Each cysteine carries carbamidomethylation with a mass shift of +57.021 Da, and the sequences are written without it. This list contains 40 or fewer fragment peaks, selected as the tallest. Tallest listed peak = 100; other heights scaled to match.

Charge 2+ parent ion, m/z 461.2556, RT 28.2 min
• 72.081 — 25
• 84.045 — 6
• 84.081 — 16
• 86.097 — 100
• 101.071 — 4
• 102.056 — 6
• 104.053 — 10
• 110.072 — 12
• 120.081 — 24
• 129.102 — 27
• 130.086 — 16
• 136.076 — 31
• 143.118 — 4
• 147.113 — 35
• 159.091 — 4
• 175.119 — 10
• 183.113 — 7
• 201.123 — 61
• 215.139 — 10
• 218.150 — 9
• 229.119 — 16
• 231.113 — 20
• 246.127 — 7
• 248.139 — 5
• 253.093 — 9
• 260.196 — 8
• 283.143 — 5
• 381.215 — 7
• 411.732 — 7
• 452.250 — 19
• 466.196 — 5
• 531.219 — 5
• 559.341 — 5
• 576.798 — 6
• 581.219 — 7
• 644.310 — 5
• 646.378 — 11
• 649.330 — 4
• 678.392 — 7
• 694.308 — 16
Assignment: QFSGELLK (confidence 98%)
PTMs: none
Formula: C42H68N10O13
Precursor mass error: -0.1 ppm
Backbone bonds with an ion: 4 of 7
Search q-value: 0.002
Species: Psylliodes chrysocephalus
Peak assignments: {"y1": 147.113, "y2": 260.196, "y5": 559.341, "y6": 646.378, "y1-H2O": 129.102, "y1-NH3": 130.086, "b5-H2O": 531.219, "b6-H2O": 644.310, "a1": 101.071, "a2": 248.139, "precursor-H2O²⁺": 452.250, "immonium E-H2O": 84.045, "immonium K-NH3": 84.081, "immonium L/I": 86.097, "immonium E": 102.056, "immonium F": 120.081}

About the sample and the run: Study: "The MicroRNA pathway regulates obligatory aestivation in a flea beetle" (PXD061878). The sample derives from Psylliodes chrysocephalus. Sample conditions: material: whole body, adult females (pool of 4). Protein digestion was performed with trypsin. Fragmentation by HCD; spectra measured on Q Exactive.